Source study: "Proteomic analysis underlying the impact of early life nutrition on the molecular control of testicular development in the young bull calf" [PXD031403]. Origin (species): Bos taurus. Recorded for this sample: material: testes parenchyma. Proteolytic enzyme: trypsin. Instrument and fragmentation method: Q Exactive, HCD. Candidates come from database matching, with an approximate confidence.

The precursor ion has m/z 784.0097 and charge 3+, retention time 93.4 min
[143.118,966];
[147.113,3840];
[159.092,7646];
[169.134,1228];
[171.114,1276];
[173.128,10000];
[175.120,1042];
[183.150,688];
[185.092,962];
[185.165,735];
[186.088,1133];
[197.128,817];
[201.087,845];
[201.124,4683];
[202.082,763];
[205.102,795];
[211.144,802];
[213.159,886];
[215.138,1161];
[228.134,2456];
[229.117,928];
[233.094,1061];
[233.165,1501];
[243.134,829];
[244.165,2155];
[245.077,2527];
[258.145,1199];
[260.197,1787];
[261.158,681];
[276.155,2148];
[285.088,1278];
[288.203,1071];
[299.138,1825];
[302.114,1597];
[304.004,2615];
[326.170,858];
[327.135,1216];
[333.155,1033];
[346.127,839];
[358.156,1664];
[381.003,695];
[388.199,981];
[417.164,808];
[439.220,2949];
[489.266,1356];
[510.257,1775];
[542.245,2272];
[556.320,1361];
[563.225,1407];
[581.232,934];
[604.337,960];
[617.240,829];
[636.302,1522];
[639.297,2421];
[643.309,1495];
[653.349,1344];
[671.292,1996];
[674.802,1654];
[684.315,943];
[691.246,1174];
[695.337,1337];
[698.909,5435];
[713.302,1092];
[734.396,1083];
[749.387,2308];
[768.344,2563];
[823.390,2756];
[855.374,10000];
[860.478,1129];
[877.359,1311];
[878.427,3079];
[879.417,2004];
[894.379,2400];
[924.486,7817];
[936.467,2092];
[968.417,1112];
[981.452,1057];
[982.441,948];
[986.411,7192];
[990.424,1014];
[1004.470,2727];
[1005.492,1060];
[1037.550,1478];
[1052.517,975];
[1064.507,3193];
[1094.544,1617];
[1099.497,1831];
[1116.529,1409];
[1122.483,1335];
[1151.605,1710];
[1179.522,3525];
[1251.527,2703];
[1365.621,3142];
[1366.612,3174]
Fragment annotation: 147.11 = y1 | 276.16 = y2 | 439.22 = y3 | 510.26 = y4 | 639.30 = y5 | 768.34 = y6 | 855.37 = y7 | 986.41 = y8 | 1099.50 = y9 | 233.09 = b2 | 581.23 = b5 | 894.38 = b8 | 1122.48 = b10 | 1251.53 = b11 | 258.15 = y2-H2O | 968.42 = y8-H2O | 563.23 = b5-H2O | 990.42 = b9-NH3 | 205.10 = a2 | 346.13 = internal SEE | 417.16 = internal SEEA | 542.25 = internal PSELD | 671.29 = internal PSELDE
Best match: MTFSNPSELDELMSEEAYEK (confidence 99%)
PTMs: none; Molecular formula: C100H152N22O39S2; Precursor mass error: +1.9 ppm; Measured neutral mass: 2349.007 Da